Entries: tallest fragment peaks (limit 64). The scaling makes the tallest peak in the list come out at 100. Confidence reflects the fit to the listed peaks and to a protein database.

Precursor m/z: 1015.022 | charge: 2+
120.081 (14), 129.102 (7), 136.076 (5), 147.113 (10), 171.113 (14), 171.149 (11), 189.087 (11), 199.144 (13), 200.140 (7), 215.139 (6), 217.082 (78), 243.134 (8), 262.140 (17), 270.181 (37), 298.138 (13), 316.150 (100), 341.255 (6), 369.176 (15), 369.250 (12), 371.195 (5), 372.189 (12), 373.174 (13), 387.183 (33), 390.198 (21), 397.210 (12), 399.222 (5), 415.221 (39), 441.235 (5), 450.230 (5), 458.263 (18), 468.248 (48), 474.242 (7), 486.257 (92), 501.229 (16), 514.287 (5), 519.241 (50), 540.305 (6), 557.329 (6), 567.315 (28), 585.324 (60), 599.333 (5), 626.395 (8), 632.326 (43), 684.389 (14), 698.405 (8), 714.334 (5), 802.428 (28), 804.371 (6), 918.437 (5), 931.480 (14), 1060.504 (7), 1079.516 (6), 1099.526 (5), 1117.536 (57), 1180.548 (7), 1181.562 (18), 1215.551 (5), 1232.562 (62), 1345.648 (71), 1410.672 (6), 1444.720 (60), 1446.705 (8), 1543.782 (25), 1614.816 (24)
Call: SEVVAVVLDGEEGIIEQDK (99%)
Monoisotopic mass: 2028.0263 Da
Cleavages seen: 16 of 18
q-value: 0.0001
Taxon: Bacillus subtilis
Measured neutral mass: 2028.029 Da
Order not fixed by the main ion series: S1-E2, G13-I14
Explained peaks: b3 = 316.150, b5 = 486.257, b2 = 217.082, y12 = 1345.648, y11 = 1232.562, y13 = 1444.720, b6 = 585.324, y10 = 1117.536, y4 = 519.241, b5-H2O = 468.248, y5 = 632.326, b4 = 415.221, internal VVA = 270.181, b6-H2O = 567.315, y7 = 802.428, y14 = 1543.782, y15 = 1614.816, y3 = 390.198, a5 = 458.263, y2 = 262.140, y4-H2O = 501.229, b7 = 684.389, internal VA = 171.113, y8 = 931.480, y3-NH3 = 373.174, internal VV = 199.144, b3-H2O = 298.138, internal VVAV = 369.250, b4-H2O = 397.210, y3-H2O = 372.189, internal VV-CO = 171.149, a2 = 189.087, y1 = 147.113, internal IE = 243.134, y9 = 1060.504, y1-H2O = 129.102, internal IE-CO = 215.139, a6 = 557.329, y10-H2O = 1099.526, internal IEQ = 371.195, internal EVVA = 399.222

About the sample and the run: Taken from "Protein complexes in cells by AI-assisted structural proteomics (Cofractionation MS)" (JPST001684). Material from Bacillus subtilis subsp. subtilis str. 168 was analysed. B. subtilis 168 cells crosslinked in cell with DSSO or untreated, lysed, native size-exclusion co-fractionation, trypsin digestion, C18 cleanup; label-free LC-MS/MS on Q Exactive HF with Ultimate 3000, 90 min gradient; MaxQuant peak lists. Sample conditions: strain: 168. Protease for the digest: trypsin.